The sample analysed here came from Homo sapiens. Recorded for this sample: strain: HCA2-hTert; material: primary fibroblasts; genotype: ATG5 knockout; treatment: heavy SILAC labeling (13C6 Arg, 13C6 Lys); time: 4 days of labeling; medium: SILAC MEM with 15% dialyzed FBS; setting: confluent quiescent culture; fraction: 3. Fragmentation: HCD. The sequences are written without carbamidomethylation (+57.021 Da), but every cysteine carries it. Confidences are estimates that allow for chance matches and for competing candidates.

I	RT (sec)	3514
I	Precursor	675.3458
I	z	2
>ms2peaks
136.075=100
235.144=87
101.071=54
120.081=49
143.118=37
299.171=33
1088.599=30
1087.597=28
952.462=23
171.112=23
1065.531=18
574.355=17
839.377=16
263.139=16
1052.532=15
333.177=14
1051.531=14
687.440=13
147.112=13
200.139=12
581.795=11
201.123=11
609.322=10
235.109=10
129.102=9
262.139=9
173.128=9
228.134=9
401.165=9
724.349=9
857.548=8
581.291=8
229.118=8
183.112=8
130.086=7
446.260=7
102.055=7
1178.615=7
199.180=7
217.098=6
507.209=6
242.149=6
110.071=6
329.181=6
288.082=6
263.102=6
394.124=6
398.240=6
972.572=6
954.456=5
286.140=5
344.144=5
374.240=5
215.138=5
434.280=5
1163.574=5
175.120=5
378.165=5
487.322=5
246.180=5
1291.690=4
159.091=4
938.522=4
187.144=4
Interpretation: GLQVLN(+0.98)DYLADK
Probability correct: 0.90
Mods: deamidation on N6 | Mass error: -7.7 ppm | Explained intensity: 48% | Cleavages seen: 10 of 11 | Protein's organism: Homo sapiens | Observed mass: 1348.677 Da
Assignments:
* 136.075 = Imm-Y
* 101.071 = Imm-Q
* 143.118 = a2
* 299.171 = b3
* 952.462 = y8
* 171.112 = b2
* 839.377 = y7
* 1052.532 = y9 iso1
* 333.177 = y3
* 1051.531 = y9
* 147.112 = y1
* 581.795 = y10-H2O^2 iso1
* 609.322 = y5
* 129.102 = y1-H2O
* 262.139 = y2
* 724.349 = y6
* 581.291 = y10-H2O^2
* 130.086 = y1-NH3
* 446.260 = y4
* 507.209 = int(LN(+0.98)DY)
* 394.124 = int(N(+0.98)DY)
* 398.240 = b4
* 344.144 = int(LN(+0.98)D)
Likely interfering peptide: YVDDGLISLQVK, charge 2, m/z 675.37; its peaks: y2 246.180, b2 263.139, y3 374.240, b3 378.165, y4 487.322, y5 574.355, y6 687.440, y8 857.548, y9 972.572, y10 1087.597